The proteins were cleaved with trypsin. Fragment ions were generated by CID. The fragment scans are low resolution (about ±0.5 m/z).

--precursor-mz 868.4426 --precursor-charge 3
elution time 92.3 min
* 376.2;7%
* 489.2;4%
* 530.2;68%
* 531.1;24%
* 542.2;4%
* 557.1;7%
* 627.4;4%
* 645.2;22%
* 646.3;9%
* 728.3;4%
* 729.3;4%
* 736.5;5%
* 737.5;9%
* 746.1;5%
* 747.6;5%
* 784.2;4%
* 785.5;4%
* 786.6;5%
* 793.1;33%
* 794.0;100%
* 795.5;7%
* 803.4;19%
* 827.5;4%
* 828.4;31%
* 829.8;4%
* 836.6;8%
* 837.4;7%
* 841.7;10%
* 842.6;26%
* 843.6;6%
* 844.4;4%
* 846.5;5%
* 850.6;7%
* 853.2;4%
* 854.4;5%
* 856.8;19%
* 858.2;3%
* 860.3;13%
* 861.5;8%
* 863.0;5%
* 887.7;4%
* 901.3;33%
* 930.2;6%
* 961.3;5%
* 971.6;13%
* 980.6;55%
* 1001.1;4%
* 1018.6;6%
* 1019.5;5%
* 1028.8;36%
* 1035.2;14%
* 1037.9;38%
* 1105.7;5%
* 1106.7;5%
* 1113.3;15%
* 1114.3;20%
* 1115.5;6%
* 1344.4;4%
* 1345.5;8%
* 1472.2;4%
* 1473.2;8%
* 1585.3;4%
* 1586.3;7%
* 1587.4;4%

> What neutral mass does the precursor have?
The value is 2602.306 Da, the product of (m/z − 1.00728) and 3.

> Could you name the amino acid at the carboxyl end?
Lysine (K).

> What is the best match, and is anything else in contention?
- [TMT6plex]-ALQENDNVC[Carbamidomethyl]AQLSAGGTDPGK[TMT6plex] [99%]

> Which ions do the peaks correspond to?
376.2,y1
530.2,y3
645.2,y4
803.4,y6
860.3,y7
1018.6,y9
795.5,y14^2+
542.2,b3
1113.3,b8
1344.4,b10
793.1,b12^2+
901.3,b15^2+
1037.9,b18^2+
1114.3,b20^2+
729.3,y5-17
828.4,b13-18^2+ or b13-17^2+
531.1,y3 M+1
646.3,y4 M+1
861.5,y7 M+1

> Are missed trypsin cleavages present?
The peptide contains none.

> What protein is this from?
CCR4-NOT transcription complex subunit 10 (Cnot10, Q8BH15, Mus musculus), residues 319 to 339.

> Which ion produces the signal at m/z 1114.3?
m/z 1114.3 corresponds to b20^2+, i.e. the first 20 residues (ALQENDNVCAQLSAGGTDPG), charge 2+.

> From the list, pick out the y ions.
y1, y3, y4, y6, y7, y9 and y14.